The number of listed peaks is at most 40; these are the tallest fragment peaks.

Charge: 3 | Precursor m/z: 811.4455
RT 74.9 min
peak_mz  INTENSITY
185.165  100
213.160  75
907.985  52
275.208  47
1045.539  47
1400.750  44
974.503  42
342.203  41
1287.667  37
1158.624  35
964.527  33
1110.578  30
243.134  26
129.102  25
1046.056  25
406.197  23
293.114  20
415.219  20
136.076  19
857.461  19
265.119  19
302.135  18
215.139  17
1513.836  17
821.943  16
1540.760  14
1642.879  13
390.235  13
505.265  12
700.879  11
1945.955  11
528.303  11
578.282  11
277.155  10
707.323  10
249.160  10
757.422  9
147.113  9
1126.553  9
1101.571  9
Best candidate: VLEYLTAEILELAGNAARDN[+0.9840]KK (strong, 85%); or VLEYLTAEILELAGN[+0.9840]AARDNKK (very weak, 10%)
Localization is not certain.
Chemical formula: C107H178N28O36
Calculated mass: 2431.2959 Da
Error: +7.7 ppm
Intensity explained: 94%
Backbone bonds with an ion: 16 of 21
Stretches of unproven order: V1-L2, G14-R18
Annotation, assuming the first: y_1-H2O at 129.102 | imm. Y at 136.076 | y_1 at 147.113 | a_2 at 185.165 | b_2 at 213.160 | int LT at 215.139 | int LE at 243.134 | int YL-CO at 249.160 | int EY-CO at 265.119 | y_2 at 275.208 | int YL at 277.155 | int EY at 293.114 | int TAE at 302.135 | b_3 at 342.203 | y_3 at 390.235 | int LEY at 406.197 | int LTAE at 415.219 | b_4 at 505.265 | y_13++ at 700.879 | y_14++ at 757.422 | y_15++ at 821.943 | y_16++ at 857.461 | y_17++ at 907.985 | b_18++ at 964.527 | y_9 at 974.503 | y_10 at 1045.539 | y_19++ at 1046.056 | y_20-H2O++ at 1101.571 | y_20++ at 1110.578 | y_11 at 1158.624 | y_12 at 1287.667 | y_13 at 1400.750 | y_14 at 1513.836 | y_15 at 1642.879

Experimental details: organism=Homo sapiens. Conditions of this sample: clinical group: histologically normal; time: adult; material: natural killer cells; extract: basic reversed-phase peptide fractionation; method: basic reversed-phase fractionation, LTQ Orbitrap Elite; fraction: 04. Frag. method: HCD.